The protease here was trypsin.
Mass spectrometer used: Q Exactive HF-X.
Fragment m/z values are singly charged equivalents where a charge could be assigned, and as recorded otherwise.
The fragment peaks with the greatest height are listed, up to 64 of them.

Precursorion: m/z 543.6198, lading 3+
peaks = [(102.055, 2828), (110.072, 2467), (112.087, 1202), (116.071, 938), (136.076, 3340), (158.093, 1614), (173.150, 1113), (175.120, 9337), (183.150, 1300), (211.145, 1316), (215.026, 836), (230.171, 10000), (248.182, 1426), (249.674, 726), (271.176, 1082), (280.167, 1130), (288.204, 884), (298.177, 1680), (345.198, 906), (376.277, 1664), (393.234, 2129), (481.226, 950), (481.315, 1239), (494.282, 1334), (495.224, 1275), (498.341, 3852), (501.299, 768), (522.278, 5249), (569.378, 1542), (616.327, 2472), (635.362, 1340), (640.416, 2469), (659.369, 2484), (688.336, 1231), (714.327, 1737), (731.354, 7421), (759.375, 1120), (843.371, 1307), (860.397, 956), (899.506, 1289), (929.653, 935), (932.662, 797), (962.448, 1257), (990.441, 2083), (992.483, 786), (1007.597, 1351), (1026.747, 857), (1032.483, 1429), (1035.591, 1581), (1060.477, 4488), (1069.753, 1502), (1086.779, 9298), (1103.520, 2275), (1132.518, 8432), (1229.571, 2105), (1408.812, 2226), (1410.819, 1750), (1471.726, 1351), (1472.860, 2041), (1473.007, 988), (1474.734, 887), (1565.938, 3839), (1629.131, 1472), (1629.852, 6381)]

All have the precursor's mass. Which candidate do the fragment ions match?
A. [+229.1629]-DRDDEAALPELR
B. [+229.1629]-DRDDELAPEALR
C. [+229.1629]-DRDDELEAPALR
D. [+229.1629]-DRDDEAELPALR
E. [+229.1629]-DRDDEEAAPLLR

E, sequence [+229.1629]-DRDDEEAAPLLR. b and y ions matched: 7 for A, 7 for B, 7 for C, 9 for D and 13 for E.

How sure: 0.99
Fragment annotation: 175.120 (y_1), 288.204 (y_2), 498.341 (y_4), 249.674 (y_4²⁺), 569.378 (y_5), 640.416 (y_6), 345.198 (b_1), 501.299 (b_2), 616.327 (b_3), 731.354 (b_4), 860.397 (b_5), 495.224 (b_6²⁺), 1060.477 (b_7), 158.093 (y_1-NH3), 271.176 (y_2-NH3), 481.315 (y_4-NH3), 714.327 (b_4-NH3), 843.371 (b_5-NH3), 1032.483 (a_7), 102.055 (imm(E)), 112.087 (imm(R-NH3)), 230.171 (intact tag)